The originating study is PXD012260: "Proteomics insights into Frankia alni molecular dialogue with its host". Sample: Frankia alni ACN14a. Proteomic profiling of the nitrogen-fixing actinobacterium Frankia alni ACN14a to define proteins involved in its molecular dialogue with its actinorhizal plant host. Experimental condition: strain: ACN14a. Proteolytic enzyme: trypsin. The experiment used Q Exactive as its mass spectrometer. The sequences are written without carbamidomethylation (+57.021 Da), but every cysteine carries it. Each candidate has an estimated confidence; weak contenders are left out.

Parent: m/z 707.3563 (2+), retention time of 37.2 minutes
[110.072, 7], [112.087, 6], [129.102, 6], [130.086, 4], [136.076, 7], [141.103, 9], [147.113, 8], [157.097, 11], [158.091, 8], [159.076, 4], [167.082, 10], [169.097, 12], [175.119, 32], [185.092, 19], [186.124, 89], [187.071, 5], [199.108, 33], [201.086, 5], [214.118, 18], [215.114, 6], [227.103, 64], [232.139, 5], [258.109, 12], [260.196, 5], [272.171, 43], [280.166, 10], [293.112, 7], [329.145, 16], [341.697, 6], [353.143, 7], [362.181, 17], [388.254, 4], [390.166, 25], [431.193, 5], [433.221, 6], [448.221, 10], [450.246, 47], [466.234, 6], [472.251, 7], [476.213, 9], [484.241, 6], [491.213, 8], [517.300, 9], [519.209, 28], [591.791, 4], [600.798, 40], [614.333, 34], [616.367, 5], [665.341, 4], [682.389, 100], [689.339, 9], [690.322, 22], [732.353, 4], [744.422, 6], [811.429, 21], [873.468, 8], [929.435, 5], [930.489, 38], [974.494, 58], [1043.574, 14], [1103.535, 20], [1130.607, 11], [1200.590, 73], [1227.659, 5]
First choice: NVPEYEPIAEPR
Confidence in the match: 99%
PTMs: none; Molecular formula: C63H96N16O21; Theoretical neutral mass: 1412.6936 Da; Intensity explained: 61%; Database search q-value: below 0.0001; Protein's organism: Frankia alni; Residues whose order the peaks leave open: N1-V2, P7-I8, A9-E10
Peak assignments: y(6) at 682.39 | a(2) at 186.12 | y(10) at 1200.59 | int(PE) at 227.10 | y(8) at 974.49 | y(2) at 272.17 | y(10)++ at 600.80 | int(PE-CO) at 199.11 | y(1) at 175.12 | int(PEYE) at 519.21 | int(PEY) at 390.17 | y(7) at 811.43 | y(9) at 1103.54 | b(2) at 214.12 | y(1)-NH3 at 158.09 | imm(Y) at 136.08 | y(4) at 472.25 | int(EY) at 293.11 | y(6)++ at 341.70 | imm(R-NH3) at 112.09 | int(AE) at 201.09 | y(10)-H2O++ at 591.79